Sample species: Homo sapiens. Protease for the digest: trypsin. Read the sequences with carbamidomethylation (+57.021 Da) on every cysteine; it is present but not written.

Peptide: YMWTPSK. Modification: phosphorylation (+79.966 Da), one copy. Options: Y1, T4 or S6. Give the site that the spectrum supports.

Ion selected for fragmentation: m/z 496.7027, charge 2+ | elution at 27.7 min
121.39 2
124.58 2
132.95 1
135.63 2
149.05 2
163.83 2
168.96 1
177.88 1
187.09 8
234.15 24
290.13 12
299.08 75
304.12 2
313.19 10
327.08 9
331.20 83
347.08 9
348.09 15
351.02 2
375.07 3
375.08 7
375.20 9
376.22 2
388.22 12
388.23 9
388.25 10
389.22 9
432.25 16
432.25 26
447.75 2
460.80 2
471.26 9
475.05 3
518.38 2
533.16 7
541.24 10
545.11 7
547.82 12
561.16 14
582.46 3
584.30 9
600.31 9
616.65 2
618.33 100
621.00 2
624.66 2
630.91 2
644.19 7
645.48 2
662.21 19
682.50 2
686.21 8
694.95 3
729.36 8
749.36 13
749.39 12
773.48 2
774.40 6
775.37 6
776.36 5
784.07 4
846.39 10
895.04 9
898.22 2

The modification sits at Y1, so the peptide is Y[Phospho]MWTPSK. The signal assigned to y4 at 432.25, b3 at 561.16 and y5 at 618.33 is compatible with Y1 and not with T4. Fits Y1, not S6: y2 at 234.15, y3 at 331.20 and y5 at 618.33.

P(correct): 99%
Peak annotations: 234.15 is y2 | 313.19 is y3-H2O | 331.20 is y3 | 347.08 is a2 | 375.07 is b2 | 432.25 is y4 | 533.16 is a3 | 561.16 is b3 | 600.31 is y5-H2O | 618.33 is y5 | 644.19 is b4-H2O | 662.21 is b4 | 749.36 is y6